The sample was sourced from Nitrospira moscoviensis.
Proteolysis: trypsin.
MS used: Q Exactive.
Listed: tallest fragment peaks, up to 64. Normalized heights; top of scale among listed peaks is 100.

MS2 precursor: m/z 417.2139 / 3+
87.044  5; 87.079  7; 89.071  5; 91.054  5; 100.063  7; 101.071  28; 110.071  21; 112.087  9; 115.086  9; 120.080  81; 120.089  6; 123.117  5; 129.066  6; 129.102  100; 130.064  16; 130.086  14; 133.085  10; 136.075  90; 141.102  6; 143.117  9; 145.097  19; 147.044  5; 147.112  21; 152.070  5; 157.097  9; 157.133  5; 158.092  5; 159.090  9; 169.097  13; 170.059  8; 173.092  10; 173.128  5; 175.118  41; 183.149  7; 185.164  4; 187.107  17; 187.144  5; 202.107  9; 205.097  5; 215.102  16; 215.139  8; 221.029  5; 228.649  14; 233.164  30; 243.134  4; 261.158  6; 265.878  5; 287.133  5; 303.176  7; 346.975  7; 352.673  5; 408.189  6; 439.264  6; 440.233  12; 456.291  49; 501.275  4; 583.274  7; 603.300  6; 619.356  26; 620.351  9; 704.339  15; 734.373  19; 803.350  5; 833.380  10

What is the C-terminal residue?
Arginine, i.e. R.

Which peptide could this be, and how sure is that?
* GVFLETYHQR 99%

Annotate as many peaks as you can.
101.07 is Imm-Q; 110.07 is Imm-H; 112.09 is Imm-R-NH3; 120.08 is Imm-F; 129.10 is a2; 136.08 is Imm-Y; 157.10 is b2; 158.09 is y1-NH3; 175.12 is y1; 215.14 is int(LE-CO); 233.16 is int(FL-CO); 243.13 is int(LE); 261.16 is int(FL); 303.18 is y2; 352.67 is y5^2+; 408.19 is y6-H2O^2+; 440.23 is y3; 603.30 is y4; 704.34 is y5; 833.38 is y6

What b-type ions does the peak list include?
b2.

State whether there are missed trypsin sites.
No missed cleavages.

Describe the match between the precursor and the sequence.
The calculated m/z equals 417.2157; accordingly, the error equals -4.2 ppm.

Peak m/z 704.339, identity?
The ion y5 gives the peak at m/z 704.339; it corresponds to the last 5 residues (TYHQR), charge 1+.